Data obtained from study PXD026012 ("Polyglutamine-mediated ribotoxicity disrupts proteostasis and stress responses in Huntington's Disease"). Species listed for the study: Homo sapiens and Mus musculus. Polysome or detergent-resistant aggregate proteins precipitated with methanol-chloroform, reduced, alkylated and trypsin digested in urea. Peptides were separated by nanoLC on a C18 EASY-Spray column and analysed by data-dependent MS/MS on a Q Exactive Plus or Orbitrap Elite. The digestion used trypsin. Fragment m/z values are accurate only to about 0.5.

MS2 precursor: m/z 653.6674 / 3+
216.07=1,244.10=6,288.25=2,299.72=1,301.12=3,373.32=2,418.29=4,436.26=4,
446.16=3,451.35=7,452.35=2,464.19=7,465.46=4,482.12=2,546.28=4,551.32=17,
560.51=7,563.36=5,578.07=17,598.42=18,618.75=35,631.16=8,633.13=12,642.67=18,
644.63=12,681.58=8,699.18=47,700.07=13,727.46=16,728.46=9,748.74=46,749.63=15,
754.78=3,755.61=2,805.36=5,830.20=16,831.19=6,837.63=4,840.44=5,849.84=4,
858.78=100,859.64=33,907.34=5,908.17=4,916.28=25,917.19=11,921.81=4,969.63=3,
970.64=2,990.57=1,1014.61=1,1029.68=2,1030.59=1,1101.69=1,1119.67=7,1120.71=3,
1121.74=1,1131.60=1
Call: [Carbamidomethyl]-ADGYVLEGKELEFYLR
Probability: 70%
Other possibilities: AD[Carbamidomethyl]GYVLEGKELEFYLR, probability 10%
What each peak is under the best match:
288.25  y_2
451.35  y_3
598.42  y_4
727.46  y_5
840.44  y_6
969.63  y_7
578.07  y_9^2
642.67  y_10^2
699.18  y_11^2
748.74  y_12^2
830.20  y_13^2
858.78  y_14^2
916.28  y_15^2
244.10  b_2
301.12  b_3
464.19  b_4
563.36  b_5
805.36  b_7
990.57  b_9
1119.67  b_10
560.51  b_10^2
681.58  b_12^2
446.16  b_4-H2O
551.32  b_10-H2O^2
436.26  a_4
452.35  y_3+i
728.46  y_5+i
970.64  y_7+i
1120.71  b_10+i